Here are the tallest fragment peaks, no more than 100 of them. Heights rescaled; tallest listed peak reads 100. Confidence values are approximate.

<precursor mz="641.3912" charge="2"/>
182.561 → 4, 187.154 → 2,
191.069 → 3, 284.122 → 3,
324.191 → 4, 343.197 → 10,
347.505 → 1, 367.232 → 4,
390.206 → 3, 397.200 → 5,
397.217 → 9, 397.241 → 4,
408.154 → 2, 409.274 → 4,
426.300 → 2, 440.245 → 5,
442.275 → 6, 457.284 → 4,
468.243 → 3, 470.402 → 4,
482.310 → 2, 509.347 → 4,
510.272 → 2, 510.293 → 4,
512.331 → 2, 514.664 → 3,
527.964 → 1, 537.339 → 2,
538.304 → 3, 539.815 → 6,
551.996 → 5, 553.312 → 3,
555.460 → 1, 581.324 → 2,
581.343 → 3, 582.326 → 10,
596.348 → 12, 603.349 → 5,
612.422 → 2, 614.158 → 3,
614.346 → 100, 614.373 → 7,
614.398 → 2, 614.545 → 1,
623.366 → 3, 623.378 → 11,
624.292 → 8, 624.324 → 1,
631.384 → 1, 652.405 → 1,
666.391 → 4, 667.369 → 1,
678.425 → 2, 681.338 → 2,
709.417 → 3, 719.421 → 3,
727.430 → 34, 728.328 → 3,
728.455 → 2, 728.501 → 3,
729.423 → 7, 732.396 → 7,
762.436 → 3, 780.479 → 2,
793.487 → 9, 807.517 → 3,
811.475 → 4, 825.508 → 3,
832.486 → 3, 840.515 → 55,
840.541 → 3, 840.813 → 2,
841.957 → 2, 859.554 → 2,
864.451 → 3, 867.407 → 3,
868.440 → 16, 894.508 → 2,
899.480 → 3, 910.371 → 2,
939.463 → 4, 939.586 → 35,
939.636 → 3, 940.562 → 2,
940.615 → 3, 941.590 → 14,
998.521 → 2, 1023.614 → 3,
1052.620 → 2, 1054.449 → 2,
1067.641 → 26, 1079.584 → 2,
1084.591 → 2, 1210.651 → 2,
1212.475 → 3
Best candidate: TLQVLLPDLAAK (90%)
PTMs: none; Precursor mass error: -2.0 ppm; Backbone bonds with an ion: 5 of 11; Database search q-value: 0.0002; Source protein: Serine/threonine-protein kinase ATR (Atr, Q9JKK8); Organism: Mus musculus
Annotated peaks:
mz,ion
343.197,b3
468.243,PDLAA internal
537.339,b5-H2O
614.346,y6
709.417,y7-H2O
727.430,y7
840.515,y8
939.586,y9
1067.641,y10

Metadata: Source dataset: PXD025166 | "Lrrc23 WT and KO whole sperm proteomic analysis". Derived from Mus musculus. Sperm lysed in 6 M urea, methanol-chloroform precipitation, Rapigest, DTT reduction, iodoacetamide alkylation, in-solution trypsin digestion, C18 tip cleanup; nanoLC C18 18-min gradient on timsTOF Pro, positive mode. The sample: material: sperm; genotype: wild type; extract: urea lysate, trypsin digest. Cleaved with trypsin. Run on timsTOF Pro.